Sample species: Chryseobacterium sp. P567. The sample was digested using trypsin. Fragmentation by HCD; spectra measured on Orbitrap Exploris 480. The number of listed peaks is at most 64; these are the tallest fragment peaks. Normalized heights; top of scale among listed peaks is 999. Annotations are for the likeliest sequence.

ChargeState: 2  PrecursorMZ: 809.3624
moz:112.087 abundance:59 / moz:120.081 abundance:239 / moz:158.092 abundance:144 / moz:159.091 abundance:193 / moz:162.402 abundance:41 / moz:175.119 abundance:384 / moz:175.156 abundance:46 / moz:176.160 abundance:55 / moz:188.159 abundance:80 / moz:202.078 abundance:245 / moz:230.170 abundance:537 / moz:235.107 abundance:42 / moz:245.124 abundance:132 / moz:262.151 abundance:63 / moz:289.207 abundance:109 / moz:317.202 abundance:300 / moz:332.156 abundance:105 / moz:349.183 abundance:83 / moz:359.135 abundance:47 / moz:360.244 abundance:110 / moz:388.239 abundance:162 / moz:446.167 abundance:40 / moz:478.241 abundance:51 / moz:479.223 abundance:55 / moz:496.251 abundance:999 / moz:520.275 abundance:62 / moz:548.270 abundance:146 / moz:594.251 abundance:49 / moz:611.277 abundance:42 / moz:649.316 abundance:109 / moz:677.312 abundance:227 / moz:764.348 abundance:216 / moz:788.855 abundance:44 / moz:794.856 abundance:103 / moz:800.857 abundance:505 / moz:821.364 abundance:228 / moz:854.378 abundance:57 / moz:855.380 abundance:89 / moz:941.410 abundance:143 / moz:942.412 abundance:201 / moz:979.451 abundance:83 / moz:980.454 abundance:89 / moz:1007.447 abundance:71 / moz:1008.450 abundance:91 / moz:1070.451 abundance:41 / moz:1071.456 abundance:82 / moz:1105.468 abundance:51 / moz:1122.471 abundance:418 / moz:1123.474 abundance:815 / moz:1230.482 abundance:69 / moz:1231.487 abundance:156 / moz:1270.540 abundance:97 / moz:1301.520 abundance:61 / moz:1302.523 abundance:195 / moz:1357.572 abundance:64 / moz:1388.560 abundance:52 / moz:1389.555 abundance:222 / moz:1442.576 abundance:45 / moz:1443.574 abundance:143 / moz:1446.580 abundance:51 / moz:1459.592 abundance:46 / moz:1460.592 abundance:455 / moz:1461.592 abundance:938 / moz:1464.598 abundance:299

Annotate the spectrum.
y1 +R: 175.119
y2 +S: 262.151
y3 +S: 349.183
y4 +F: 496.251
y5 +D: 611.277
y7 +GW: 854.378
y8 +S: 941.410
y9 +E: 1070.451
y10 +C[Carbamidomethyl]: 1230.482
y11 +A: 1301.520
b1 +[TMT6plex]-S: 317.202
b2 +A: 388.239
b3 +C[Carbamidomethyl]: 548.270
b4 +E: 677.312
b5 +S: 764.348
b6 +G: 821.364
b7 +W: 1007.447
b8 +D: 1122.471
y1-NH3: 158.092
y2-NH3: 245.124
y3-NH3: 332.156
y4-H2O: 478.241
y4-NH3: 479.223
y5-NH3: 594.251
a1: 289.207
a2: 360.244
a3: 520.275
a4: 649.316
a7: 979.451
int(FS): 235.107
int(GWD): 359.135
int(SGWD): 446.167
immonium R-NH3: 112.087
immonium F: 120.081
immonium W: 159.091
intact tag: 230.170
a7 13C: 980.454

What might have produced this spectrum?
[TMT6plex]-SAC[Carbamidomethyl]ESGWDFSSR, secure, 99%

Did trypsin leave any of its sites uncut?
There are none.

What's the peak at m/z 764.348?
m/z 764.348 is labelled b5, which refers to the first 5 residues (SACES), charge 1+.

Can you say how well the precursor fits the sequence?
Computed m/z 809.3619, giving +0.6 ppm error.